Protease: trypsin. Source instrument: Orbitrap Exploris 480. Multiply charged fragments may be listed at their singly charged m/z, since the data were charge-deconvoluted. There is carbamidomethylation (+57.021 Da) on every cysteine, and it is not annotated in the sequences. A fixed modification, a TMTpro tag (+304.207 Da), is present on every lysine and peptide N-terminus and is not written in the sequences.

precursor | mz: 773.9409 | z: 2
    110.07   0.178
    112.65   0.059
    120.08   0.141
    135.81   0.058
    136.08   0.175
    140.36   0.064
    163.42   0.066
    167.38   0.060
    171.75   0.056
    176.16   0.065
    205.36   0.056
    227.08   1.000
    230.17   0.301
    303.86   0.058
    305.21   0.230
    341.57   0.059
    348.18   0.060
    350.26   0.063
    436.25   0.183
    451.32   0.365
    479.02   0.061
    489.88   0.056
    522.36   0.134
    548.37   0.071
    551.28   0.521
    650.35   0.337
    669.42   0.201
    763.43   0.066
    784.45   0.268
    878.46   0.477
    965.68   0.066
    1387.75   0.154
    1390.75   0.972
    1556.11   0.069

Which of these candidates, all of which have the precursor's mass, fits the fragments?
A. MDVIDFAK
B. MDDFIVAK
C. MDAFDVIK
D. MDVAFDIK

A, peptide MDVIDFAK. Totals of matched b and y ions: 9 for A, 4 for B, 3 for C and 4 for D.

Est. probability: 99%
What each peak is:
| m/z | ion |
|---|---|
| 451.32 | y1 |
| 522.36 | y2 |
| 669.42 | y3 |
| 784.45 | y4 |
| 436.25 | b1 |
| 551.28 | b2 |
| 650.35 | b3 |
| 763.43 | b4 |
| 878.46 | b5 |
| 120.08 | imm(F) |
| 305.21 | tag ion |